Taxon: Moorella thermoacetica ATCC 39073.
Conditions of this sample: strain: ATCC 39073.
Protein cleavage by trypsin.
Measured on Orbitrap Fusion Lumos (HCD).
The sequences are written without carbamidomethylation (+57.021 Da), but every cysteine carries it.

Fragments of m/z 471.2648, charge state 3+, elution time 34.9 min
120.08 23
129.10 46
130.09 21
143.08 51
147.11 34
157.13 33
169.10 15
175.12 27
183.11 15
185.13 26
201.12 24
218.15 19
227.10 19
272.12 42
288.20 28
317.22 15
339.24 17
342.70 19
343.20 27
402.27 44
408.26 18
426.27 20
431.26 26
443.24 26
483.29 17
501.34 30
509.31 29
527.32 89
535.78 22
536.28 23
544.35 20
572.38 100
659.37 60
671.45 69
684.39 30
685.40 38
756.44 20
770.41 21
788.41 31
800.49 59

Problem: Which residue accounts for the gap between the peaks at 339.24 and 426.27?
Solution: The distance between the peaks is 87.03, which fits the residue mass of serine (S), 87.03.

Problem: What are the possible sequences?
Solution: KPISTPEDLNGLK (prob. 99%)

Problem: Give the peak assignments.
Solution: y1-H2O = 129.10 | y1-NH3 = 130.09 | y1 = 147.11 | y3 = 317.22 | b3 = 339.24 | b4-H2O = 408.26 | b4 = 426.27 | y4 = 431.26 | y8++ = 443.24 | b5-H2O = 509.31 | b5 = 527.32 | y5 = 544.35 | y6 = 659.37 | y7-H2O = 770.41 | y7 = 788.41
Likely co-fragmented peptide: AAEVAVALAK [z=2] - b2 = 143.08 | y2 = 218.15 | b3 = 272.12 | y4 = 402.27 | y5 = 501.34 | y6 = 572.38 | y7 = 671.45 | y8 = 800.49